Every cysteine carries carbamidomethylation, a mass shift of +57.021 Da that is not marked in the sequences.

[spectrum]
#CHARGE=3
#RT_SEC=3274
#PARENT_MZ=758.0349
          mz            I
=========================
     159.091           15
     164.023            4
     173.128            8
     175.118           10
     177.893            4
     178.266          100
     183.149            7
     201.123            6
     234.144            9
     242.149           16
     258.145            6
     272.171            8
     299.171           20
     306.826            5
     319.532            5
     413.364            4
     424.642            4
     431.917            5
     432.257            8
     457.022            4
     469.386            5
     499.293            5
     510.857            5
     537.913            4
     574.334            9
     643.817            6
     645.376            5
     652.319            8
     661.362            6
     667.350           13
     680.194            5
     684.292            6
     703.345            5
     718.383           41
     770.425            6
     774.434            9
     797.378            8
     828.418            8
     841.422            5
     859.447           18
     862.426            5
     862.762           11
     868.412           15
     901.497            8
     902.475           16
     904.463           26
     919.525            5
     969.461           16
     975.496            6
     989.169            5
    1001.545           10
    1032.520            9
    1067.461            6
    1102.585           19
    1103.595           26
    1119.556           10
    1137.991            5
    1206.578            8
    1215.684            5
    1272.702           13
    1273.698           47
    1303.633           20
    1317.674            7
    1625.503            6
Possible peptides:
#1 NPAESGQLATPSSGAWGSAASLGR, very high
Calculated monoisotopic mass: 2271.0880 Da | Mass error: -2.2 ppm | Matched intensity: 34% | Bond coverage: 14 of 23 | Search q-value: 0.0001 | Protein match: Proline rich transmembrane protein 3 (PRRT3, A0A096MQJ0) | Neutral mass: 2271.083 Da
Interpreted peaks: [(159.091, "imm. W"), (175.118, "y_1"), (258.145, "int. SLG"), (299.171, "int. GQL"), (432.257, "y_4"), (574.334, "y_6"), (652.319, "y_14++"), (661.362, "y_7"), (684.292, "b_7"), (718.383, "y_8"), (797.378, "b_8"), (868.412, "b_9"), (904.463, "y_9"), (969.461, "b_10"), (975.496, "y_10"), (1032.520, "y_11"), (1119.556, "y_12"), (1206.578, "y_13"), (1303.633, "y_14")]

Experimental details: Recorded for this sample: organism: Papio (baboon). Protease for the digest: trypsin. Acquisition: HCD on Orbitrap Fusion Lumos.